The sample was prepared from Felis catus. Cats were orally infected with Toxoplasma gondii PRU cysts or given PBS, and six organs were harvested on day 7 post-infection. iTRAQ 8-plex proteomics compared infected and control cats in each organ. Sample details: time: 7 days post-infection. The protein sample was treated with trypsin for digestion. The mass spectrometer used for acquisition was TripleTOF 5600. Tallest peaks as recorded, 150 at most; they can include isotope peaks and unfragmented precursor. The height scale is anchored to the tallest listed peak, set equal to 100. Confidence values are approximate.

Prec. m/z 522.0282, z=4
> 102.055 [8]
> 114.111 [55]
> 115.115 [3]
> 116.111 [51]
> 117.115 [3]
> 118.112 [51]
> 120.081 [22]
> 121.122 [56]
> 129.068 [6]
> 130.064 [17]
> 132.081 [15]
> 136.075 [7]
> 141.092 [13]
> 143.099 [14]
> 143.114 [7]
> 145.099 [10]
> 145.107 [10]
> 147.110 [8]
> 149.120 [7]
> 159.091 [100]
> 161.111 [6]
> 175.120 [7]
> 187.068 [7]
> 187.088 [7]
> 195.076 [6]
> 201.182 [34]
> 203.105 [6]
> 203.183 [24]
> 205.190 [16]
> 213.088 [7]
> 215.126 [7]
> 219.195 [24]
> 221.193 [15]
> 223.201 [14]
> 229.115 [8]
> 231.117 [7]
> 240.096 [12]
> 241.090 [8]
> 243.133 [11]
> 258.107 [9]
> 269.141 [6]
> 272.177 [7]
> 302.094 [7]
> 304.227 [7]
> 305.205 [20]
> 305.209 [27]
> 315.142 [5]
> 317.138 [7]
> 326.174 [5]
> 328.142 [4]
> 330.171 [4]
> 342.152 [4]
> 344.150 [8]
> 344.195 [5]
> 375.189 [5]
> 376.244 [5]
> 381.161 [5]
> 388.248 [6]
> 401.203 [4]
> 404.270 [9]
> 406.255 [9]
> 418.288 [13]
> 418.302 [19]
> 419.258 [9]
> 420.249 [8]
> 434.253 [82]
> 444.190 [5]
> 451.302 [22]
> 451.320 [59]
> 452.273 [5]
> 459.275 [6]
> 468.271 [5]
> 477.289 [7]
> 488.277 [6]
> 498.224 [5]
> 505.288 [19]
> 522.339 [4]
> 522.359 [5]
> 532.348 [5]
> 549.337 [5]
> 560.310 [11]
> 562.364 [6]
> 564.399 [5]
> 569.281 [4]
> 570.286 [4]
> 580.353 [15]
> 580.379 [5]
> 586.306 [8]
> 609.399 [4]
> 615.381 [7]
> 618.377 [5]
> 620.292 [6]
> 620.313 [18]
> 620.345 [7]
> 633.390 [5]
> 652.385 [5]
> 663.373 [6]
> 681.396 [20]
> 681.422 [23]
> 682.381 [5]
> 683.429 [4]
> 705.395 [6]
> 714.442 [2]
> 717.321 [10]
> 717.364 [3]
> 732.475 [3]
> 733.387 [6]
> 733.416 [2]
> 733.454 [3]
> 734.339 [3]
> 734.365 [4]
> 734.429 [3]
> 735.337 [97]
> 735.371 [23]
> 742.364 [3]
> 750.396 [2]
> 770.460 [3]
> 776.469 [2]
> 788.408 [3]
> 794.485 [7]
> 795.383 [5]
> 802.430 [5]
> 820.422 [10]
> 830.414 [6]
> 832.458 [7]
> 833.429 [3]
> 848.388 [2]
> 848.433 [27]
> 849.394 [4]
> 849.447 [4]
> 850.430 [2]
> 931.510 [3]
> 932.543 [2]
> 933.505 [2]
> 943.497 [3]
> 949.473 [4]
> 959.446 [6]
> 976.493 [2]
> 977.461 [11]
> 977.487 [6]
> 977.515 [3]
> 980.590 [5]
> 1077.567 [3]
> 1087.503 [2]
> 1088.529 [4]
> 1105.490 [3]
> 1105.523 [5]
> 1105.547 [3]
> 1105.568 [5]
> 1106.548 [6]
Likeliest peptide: [iTRAQ8plex]-EADDLEQWITEK[iTRAQ8plex], near certain, 99%
Molecular formula: C78[13C]14H145N21[15N]2O31 | Theoretical neutral mass: 2084.0887 Da | Error: -2.4 ppm | Bonds covered: 11 of 11 | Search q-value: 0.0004 | Source protein: Spectrin beta chain (SPTB, A0ABI8ABE0) | Organism: Felis catus | Observed mass: 2084.084 Da
Peak identities:
159.091,imm. W
735.337,b(4)
434.253,b(1)
451.320,y(1)
121.122,reporter
114.111,reporter
116.111,reporter
118.112,reporter
848.433,b(5)
305.209,intact tag
681.396,y(3)
505.288,b(2)
620.313,b(3)
580.353,y(2)
977.461,b(6)
717.321,b(4)-H2O
820.422,a(5)
406.255,a(1)
102.055,imm. E
477.289,a(2)
302.094,int. ADD
794.485,y(4)
830.414,b(5)-H2O
959.446,b(6)-H2O
733.387,y(9)^2
1105.523,b(7)
949.473,a(6)
117.115,reporter
115.115,reporter
776.469,y(4)-H2O
1087.503,b(7)-H2O